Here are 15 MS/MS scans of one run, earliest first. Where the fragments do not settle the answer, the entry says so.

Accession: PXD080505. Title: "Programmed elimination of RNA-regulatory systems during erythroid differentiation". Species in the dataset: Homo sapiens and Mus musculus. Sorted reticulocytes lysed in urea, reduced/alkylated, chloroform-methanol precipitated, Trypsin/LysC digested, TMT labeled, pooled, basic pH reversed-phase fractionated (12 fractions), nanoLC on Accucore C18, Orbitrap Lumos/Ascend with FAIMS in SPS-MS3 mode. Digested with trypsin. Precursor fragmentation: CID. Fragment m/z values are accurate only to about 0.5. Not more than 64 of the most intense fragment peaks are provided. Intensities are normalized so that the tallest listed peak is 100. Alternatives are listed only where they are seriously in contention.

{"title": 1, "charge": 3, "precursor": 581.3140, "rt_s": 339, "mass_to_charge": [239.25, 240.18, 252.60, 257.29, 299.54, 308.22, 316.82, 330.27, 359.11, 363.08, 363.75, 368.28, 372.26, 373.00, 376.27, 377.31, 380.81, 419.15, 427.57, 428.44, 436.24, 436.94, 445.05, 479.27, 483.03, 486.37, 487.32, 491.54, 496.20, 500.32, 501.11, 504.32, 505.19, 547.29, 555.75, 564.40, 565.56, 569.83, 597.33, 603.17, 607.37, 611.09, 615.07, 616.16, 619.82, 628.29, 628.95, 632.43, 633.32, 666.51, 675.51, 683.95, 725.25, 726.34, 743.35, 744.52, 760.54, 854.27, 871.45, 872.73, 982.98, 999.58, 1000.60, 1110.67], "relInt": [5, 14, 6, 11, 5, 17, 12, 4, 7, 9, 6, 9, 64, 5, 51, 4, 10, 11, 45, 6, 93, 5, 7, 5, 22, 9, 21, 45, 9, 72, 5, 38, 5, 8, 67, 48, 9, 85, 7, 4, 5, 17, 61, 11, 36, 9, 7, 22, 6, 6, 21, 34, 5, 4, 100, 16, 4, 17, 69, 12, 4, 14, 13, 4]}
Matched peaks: no assignments
Peptide call: unknown

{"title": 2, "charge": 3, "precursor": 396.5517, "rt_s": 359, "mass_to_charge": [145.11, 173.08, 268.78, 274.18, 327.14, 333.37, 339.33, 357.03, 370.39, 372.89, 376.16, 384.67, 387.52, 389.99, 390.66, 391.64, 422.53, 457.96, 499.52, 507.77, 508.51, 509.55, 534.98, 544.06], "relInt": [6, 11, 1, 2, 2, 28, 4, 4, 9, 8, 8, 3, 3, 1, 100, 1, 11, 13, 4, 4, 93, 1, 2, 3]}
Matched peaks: 376.16 = y1; 372.89 = y4²⁺; 422.53 = y5²⁺; 457.96 = y6²⁺; 508.51 = y7²⁺; 339.33 = y7³⁺; 544.06 = y8²⁺; 333.37 = y7-H2O³⁺; 145.11 = a2; 173.08 = b2 or b4²⁺; 390.66 = p-H2O³⁺
Peptide call: TATAVAHC(+57.02)K(+229.16)
Estimated confidence: 99%
Calculated mass: 1186.6331 Da; Matched intensity: 89%; Bonds covered: 6 of 8

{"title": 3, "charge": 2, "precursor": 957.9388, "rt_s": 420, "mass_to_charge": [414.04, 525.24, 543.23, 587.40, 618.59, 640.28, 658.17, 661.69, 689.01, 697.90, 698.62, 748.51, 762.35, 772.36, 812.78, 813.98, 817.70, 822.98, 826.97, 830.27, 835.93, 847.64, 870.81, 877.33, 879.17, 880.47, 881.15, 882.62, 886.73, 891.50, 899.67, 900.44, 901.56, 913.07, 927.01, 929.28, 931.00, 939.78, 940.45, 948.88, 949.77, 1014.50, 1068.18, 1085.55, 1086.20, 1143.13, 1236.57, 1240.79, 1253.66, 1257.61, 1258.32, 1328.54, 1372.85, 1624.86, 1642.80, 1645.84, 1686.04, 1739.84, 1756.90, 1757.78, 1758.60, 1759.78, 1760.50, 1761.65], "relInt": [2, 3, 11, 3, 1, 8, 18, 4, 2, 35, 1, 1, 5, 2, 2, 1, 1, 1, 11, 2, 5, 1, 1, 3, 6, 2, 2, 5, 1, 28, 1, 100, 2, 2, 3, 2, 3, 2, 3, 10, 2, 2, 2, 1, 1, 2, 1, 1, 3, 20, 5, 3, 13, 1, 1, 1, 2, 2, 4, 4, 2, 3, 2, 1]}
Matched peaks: 414.04 = y3; 543.23 = y4; 658.17 = y5; 1328.54 = y14; 587.40 = b1; 1014.50 = b7; 1257.61 = b10; 1372.85 = b11; 525.24 = y4-H2O; 640.28 = y5-H2O; 948.88 = p-H2O²⁺
Peptide call: (+229.16)-K(+229.16)GQGGAGAGDDEEED, carrying a sodium ion in place of a proton (+21.982 Da) at an undetermined site
Estimated confidence: 90%
Species: Homo sapiens

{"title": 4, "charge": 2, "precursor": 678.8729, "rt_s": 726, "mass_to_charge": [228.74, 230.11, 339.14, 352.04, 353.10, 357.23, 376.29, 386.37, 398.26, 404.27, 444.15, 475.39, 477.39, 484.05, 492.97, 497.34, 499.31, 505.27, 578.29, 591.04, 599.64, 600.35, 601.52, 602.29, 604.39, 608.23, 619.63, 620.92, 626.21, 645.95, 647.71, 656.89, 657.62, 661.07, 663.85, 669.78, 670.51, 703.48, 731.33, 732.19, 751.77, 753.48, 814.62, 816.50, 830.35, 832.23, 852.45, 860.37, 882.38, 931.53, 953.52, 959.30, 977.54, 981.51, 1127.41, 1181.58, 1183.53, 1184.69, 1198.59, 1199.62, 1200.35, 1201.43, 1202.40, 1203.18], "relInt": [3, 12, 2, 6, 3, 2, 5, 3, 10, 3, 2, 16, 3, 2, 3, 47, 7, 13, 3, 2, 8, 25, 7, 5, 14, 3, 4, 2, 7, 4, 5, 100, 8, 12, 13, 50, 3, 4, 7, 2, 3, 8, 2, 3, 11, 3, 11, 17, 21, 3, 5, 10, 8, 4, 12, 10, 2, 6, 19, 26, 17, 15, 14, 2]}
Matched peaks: 475.39 = y2; 604.39 = y3; 852.45 = y5; 404.27 = b2; 505.27 = b3; 602.29 = b4; 753.48 = b5; 882.38 = b6; 981.51 = b7; 386.37 = b2-H2O; 669.78 = p-H2O²⁺
Peptide call: (+229.16)-SSTPEEVK(+229.16) with a sodium ion in place of a proton (+21.982 Da) (unlocalised)
Estimated confidence: 90%

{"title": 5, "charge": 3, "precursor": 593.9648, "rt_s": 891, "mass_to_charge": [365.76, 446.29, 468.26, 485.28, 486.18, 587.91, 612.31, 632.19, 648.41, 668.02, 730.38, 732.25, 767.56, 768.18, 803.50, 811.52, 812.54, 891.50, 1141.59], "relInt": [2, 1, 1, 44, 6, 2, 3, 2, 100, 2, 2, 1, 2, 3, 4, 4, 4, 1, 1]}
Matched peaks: 485.28 = y5; 632.19 = y15²⁺; 668.02 = y16²⁺; 446.29 = b2; 730.38 = b6; 648.41 = b13²⁺; 768.18 = b16²⁺; 803.50 = b17²⁺; 486.18 = y5+i
Peptide call: (+229.16)-SEAAAAAAGAASDPAAAR plus a sodium ion in place of a proton (+21.982 Da), site not determined
Estimated confidence: 40%

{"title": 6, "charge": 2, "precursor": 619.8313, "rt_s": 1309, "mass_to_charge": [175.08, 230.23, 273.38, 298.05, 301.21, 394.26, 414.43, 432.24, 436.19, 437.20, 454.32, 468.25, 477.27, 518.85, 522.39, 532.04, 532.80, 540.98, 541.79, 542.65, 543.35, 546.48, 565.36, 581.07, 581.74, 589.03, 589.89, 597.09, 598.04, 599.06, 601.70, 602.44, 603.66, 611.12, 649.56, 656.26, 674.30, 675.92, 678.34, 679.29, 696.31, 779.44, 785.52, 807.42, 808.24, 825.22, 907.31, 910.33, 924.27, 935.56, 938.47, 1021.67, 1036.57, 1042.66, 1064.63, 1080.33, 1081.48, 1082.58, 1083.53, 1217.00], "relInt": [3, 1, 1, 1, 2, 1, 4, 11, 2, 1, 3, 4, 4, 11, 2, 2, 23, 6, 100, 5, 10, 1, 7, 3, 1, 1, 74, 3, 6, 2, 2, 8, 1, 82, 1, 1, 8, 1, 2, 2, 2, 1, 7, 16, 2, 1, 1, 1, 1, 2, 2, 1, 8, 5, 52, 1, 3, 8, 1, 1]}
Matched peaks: 175.08 = y1; 432.24 = y3; 674.30 = y5; 414.43 = b2; 565.36 = b3; 807.42 = b5; 1064.63 = b7; 543.35 = y4-H2O; 1036.57 = a7; 611.12 = p-H2O²⁺; 808.24 = b5+i
Peptide call: (+229.16)-ALELEQER and a sodium ion in place of a proton (+21.982 Da), position not fixed by the fragments
Estimated confidence: 90%

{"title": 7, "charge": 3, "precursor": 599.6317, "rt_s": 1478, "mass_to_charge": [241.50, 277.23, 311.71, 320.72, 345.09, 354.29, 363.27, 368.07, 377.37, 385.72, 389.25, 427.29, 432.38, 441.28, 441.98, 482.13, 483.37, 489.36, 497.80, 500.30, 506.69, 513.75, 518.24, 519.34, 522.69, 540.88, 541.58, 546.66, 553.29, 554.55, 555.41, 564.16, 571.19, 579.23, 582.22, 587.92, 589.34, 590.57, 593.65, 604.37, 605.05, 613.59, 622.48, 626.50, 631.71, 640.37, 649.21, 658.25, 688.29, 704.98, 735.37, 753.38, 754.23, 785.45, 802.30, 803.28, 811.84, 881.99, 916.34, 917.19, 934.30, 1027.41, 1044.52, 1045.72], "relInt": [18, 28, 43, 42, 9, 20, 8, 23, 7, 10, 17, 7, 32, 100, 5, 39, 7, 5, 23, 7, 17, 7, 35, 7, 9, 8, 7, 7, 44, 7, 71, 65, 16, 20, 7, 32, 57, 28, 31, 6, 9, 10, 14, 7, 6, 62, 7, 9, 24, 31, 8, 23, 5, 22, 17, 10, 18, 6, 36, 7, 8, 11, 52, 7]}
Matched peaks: 389.25 = y3; 518.24 = y4; 589.34 = y5; 688.29 = y6; 785.45 = y7; 916.34 = y8; 1044.52 = y9; 522.69 = y9²⁺; 579.23 = y10²⁺; 658.25 = y12²⁺; 345.09 = b1; 482.13 = b2; 241.50 = b2²⁺; 553.29 = b3; 277.23 = b3²⁺; 320.72 = b4²⁺; 753.38 = b5; 377.37 = b5²⁺; 441.28 = b6²⁺; 506.69 = b7²⁺; 555.41 = b8²⁺; 605.05 = b9²⁺; 704.98 = b11²⁺; 811.84 = b13²⁺; 500.30 = y4-H2O; 1027.41 = y9-NH3; 513.75 = y9-H2O²⁺; 735.37 = b5-H2O; 497.80 = b7-H2O²⁺; 640.37 = b4 or b10²⁺; 593.65 = p-H2O³⁺; 519.34 = y4+i; 754.23 = b5+i; 917.19 = y8+i; 1045.72 = y9+i
Peptide call: (+229.16)-DHASIQMN(-17.03)VAEVDR
Estimated confidence: 75%

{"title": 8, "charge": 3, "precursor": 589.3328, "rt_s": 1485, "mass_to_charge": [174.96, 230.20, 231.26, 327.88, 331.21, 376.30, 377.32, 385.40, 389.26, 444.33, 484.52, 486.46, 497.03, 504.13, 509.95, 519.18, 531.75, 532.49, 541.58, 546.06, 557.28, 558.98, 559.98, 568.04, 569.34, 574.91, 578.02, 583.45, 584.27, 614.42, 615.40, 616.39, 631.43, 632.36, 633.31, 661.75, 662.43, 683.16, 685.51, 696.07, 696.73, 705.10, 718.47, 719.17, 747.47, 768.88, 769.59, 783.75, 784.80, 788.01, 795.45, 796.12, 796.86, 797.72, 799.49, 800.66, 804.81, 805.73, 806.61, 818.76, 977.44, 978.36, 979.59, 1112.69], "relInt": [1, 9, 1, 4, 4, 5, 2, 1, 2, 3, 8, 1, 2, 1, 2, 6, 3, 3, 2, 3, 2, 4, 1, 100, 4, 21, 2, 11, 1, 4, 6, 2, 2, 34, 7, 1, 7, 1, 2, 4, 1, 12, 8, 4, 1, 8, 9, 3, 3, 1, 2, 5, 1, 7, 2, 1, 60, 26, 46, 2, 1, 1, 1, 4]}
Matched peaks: 376.30 = y1; 632.36 = y3; 769.59 = y4; 484.52 = y6²⁺; 541.58 = y7²⁺; 718.47 = y10²⁺; 331.21 = b1; 444.33 = b2; 685.51 = b4; 799.49 = b5; 568.04 = b8²⁺; 696.07 = b10²⁺; 614.42 = y3-H2O; 615.40 = y3-NH3; 558.98 = b8-H2O²⁺; 583.45 = p-H2O³⁺; 616.39 = y3-NH3+i; 633.31 = y3+i; 800.66 = b5+i
Peptide call: (+229.16)-TIIQNPTDQQK(+229.16) and a sodium ion in place of a proton (+21.982 Da), position not fixed by the fragments
Estimated confidence: 90%

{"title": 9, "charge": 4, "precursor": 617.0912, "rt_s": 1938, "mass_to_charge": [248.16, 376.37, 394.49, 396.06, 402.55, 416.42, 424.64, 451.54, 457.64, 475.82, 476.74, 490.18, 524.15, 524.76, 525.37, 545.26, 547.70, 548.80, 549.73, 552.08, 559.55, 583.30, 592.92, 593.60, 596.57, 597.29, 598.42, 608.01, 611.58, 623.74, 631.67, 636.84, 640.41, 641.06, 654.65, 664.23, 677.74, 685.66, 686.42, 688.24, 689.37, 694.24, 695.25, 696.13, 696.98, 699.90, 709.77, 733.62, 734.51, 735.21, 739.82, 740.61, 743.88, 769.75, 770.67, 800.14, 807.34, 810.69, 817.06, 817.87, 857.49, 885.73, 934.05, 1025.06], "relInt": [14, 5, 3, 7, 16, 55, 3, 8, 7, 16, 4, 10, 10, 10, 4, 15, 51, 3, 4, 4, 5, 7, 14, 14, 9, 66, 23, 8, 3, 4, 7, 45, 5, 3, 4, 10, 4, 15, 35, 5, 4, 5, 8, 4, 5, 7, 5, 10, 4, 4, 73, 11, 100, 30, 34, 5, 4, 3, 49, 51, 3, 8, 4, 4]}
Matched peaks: 547.70 = y7²⁺; 597.29 = y8²⁺; 654.65 = y9²⁺; 810.69 = y12²⁺; 636.84 = b9²⁺; 686.42 = b10²⁺; 743.88 = b11²⁺; 885.73 = b14²⁺; 664.23 = y15-H2O³⁺
Peptide call: (+229.16)-QVIDC(+57.02)QLADVNNLGK(+229.16)YR isolated at M+1
Estimated confidence: 75%

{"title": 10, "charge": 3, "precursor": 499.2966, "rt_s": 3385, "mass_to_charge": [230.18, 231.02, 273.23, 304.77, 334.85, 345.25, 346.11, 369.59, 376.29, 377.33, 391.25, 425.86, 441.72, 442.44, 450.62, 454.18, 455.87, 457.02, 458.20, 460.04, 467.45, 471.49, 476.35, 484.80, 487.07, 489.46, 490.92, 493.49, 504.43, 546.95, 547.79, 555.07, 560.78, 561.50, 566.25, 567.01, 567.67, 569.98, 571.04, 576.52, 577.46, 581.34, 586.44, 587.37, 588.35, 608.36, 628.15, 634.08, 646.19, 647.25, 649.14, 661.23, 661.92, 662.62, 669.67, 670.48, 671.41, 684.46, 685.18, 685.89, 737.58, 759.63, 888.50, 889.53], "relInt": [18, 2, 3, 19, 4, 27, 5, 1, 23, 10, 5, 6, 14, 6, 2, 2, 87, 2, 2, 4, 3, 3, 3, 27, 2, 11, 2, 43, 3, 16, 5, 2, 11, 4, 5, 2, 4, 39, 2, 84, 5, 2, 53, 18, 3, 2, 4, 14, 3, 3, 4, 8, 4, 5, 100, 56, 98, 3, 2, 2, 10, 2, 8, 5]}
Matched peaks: no assignments
Peptide call: not identified

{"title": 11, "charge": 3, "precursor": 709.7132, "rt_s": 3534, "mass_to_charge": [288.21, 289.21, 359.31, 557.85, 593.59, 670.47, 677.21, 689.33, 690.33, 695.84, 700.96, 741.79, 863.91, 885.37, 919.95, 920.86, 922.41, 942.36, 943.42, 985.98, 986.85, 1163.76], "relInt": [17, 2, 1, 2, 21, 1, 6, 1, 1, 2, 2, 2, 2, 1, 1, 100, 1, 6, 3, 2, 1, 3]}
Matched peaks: 288.21 = y2; 942.36 = y8; 670.47 = b4; 593.59 = b8²⁺; 920.86 = b14²⁺; 943.42 = y8+i
Peptide call: (+229.16)-EIVVIHQDPEALEDIR + a sodium ion in place of a proton (+21.982 Da) (site open)
Estimated confidence: 40%

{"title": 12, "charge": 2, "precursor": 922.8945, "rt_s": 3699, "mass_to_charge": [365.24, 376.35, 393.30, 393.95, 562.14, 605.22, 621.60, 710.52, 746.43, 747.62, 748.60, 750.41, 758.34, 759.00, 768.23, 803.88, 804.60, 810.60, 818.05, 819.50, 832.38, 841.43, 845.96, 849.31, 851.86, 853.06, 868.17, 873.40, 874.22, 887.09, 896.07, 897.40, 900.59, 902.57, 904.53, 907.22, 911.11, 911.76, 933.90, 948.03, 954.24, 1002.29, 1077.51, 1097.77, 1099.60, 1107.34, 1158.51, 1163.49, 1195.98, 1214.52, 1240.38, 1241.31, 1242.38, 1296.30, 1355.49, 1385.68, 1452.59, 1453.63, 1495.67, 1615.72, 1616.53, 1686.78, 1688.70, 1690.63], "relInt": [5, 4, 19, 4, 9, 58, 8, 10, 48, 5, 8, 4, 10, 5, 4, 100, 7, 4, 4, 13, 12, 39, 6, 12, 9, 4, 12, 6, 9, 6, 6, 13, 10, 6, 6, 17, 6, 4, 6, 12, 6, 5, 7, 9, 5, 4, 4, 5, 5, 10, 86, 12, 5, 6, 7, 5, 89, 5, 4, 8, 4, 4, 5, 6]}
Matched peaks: 376.35 = y3; 562.14 = y5; 849.31 = y7; 1077.51 = y9; 1240.38 = y10; 1355.49 = y11; 1452.59 = y12; 393.30 = b1; 605.22 = b3; 768.23 = b4; 897.40 = b5; 1097.77 = b7; 750.41 = b4-H2O; 365.24 = a1; 1241.31 = y10+i; 1453.63 = y12+i
Peptide call: (+229.16)-YPDYEVTWADDGY, carrying a sodium ion in place of a proton (+21.982 Da) at an undetermined site
Estimated confidence: 90%
Species: Mus musculus

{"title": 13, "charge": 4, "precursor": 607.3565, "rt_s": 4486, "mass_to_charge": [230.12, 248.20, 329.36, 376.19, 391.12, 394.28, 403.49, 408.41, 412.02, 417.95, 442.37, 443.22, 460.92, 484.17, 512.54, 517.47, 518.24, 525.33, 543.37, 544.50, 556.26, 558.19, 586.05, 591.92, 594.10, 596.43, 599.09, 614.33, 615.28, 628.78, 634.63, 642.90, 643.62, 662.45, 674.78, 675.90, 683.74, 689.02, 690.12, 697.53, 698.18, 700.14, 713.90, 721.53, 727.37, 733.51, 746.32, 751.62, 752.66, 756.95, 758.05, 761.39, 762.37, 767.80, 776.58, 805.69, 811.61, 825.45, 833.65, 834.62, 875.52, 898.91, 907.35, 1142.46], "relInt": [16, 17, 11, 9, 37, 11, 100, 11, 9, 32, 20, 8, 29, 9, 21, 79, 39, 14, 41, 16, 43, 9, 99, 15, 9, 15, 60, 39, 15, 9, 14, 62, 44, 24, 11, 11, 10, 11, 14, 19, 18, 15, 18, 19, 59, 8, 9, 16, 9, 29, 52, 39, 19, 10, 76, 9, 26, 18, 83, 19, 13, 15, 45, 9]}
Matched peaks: no assignments
Peptide call: not identified

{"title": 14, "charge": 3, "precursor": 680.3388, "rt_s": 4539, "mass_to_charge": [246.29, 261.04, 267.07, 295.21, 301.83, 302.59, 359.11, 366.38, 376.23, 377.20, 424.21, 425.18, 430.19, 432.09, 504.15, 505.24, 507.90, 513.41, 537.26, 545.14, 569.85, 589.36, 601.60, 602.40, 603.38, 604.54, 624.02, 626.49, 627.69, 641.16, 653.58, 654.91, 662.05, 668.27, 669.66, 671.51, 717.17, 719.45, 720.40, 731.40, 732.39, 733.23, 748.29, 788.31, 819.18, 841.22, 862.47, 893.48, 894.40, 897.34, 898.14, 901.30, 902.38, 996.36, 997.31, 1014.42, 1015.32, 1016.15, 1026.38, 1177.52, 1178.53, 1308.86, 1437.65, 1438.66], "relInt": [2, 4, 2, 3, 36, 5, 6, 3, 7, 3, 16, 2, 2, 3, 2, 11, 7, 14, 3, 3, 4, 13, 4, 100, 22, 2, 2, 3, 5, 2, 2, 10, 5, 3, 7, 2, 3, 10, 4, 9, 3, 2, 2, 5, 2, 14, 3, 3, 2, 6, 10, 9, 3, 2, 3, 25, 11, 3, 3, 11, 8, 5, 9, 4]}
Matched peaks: 376.23 = y1; 505.24 = y2; 602.40 = y3; 731.40 = y4; 862.47 = y5; 513.41 = y6²⁺; 569.85 = y7²⁺; 626.49 = y8²⁺; 662.05 = y9²⁺; 841.22 = y13²⁺; 897.34 = y14²⁺; 359.11 = b3; 545.14 = b5; 717.17 = b7; 788.31 = b8; 901.30 = b9; 1014.42 = b10; 507.90 = b10²⁺; 1177.52 = b11; 589.36 = b11²⁺; 654.91 = b12²⁺; 301.83 = y3²⁺ or b6²⁺; 719.45 = y10²⁺ or b13²⁺; 1437.65 = b13 or y10; 603.38 = y3+i; 732.39 = y4+i; 902.38 = b9+i; 1015.32 = b10+i; 1178.53 = b11+i
Peptide call: NMIDAGDALIYMEPEK(+229.16)
Estimated confidence: 99%
Calculated mass: 2037.9954 Da; Matched intensity: 74%; Bonds covered: 12 of 15; Species: Mus musculus

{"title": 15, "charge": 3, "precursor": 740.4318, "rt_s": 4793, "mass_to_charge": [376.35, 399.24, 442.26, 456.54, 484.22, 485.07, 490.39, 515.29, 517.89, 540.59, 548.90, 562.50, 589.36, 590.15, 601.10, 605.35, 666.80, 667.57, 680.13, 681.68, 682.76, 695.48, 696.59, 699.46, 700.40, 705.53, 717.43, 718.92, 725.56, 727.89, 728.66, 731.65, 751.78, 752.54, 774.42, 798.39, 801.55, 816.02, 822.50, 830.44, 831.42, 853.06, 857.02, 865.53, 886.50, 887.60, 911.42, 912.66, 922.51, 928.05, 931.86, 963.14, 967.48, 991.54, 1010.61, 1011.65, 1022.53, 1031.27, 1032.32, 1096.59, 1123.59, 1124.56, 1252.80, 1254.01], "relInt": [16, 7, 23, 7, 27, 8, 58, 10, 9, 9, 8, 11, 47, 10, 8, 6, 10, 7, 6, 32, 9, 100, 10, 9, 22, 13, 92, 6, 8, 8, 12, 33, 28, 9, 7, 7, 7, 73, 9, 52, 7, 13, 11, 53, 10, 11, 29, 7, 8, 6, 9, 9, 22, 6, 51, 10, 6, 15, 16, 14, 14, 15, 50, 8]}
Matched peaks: 376.35 = y1; 490.39 = y2; 589.36 = y3; 717.43 = y4; 830.44 = y5; 967.48 = y6; 484.22 = y6²⁺; 1096.59 = y7; 548.90 = y7²⁺; 605.35 = y8²⁺; 853.06 = y13²⁺; 515.29 = b3; 798.39 = b6; 911.42 = b7; 1010.61 = b8; 1123.59 = b9; 562.50 = b9²⁺; 1252.80 = b10; 695.48 = b11²⁺; 751.78 = b12²⁺; 816.02 = b13²⁺; 865.53 = b14²⁺; 922.51 = b15²⁺; 699.46 = y4-H2O; 700.40 = y4-NH3; 831.42 = y5+i; 1011.65 = b8+i
Peptide call: (+229.16)-GLDVD(-18.01)SLVIEHIQVNK(+229.16)
Estimated confidence: 45%
Runners-up: (+229.16)-GLDVDS(-18.01)LVIEHIQVNK(+229.16) 45%